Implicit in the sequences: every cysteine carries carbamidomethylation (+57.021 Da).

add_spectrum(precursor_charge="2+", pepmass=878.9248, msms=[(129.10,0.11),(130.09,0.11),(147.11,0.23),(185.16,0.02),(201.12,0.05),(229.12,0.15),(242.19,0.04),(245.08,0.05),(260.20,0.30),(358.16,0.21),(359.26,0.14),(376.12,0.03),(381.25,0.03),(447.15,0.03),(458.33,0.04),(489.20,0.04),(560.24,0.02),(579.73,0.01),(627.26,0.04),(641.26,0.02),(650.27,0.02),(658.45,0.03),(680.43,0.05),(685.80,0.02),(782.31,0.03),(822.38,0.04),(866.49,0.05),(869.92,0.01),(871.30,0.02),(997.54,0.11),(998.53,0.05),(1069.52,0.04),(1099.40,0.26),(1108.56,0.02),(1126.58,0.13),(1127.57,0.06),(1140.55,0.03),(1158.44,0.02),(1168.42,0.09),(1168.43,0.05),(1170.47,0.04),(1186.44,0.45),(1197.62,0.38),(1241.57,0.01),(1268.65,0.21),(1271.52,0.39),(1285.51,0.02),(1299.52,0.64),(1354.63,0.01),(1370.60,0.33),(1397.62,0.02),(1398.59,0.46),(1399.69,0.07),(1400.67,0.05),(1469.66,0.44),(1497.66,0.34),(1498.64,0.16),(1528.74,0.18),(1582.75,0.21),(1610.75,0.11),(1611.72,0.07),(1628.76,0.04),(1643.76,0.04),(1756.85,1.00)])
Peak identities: y1+ at 147.11, y2+ at 260.20, y3+ at 359.26, y4+ at 458.33, y6+ at 658.45, y8+ at 866.49, y9+ at 997.54, y10+ at 1126.58, y11+ at 1197.62, y12+ at 1268.65, y13+ at 1399.69, y14+ at 1528.74, y15+ at 1643.76, y15++ at 822.38, b2+ at 229.12, b3+ at 358.16, b4+ at 489.20, b5+ at 560.24, b10+ at 1099.40, b11+ at 1186.44, b12+ at 1299.52, b13+ at 1398.59, b14+ at 1497.66, b15+ at 1610.75, y1-H2O+ at 129.10, y1-NH3+ at 130.09, y2-H2O+ at 242.19, y10-H2O+ at 1108.56, b11-H2O+ at 1168.43, a2+ at 201.12, a11+ at 1158.44, a12+ at 1271.52, a13+ at 1370.60, a14+ at 1469.66, a15+ at 1582.75, p-H2O++ at 869.92, p+ at 1756.85, int DE at 245.08, int DEM at 376.12, int DEMA at 447.15
Candidate: LDEMAAEMADSIVVLK plus a sodium ion in place of a proton (+21.982 Da), site not determined
How sure: 0.90
Neutral mass: 1755.835 Da

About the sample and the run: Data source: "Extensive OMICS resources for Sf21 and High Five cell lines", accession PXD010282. Species listed for the study: Spodoptera frugiperda and Trichoplusia ni. Sample conditions: strain: High Five; material: cells; extract: tryptic peptides, high pH reversed-phase prefractionated; method: MaxQuant Andromeda peak list, HCD FTMS. Digestion: trypsin. Multiply charged fragments may be listed at their singly charged m/z, since the data were charge-deconvoluted.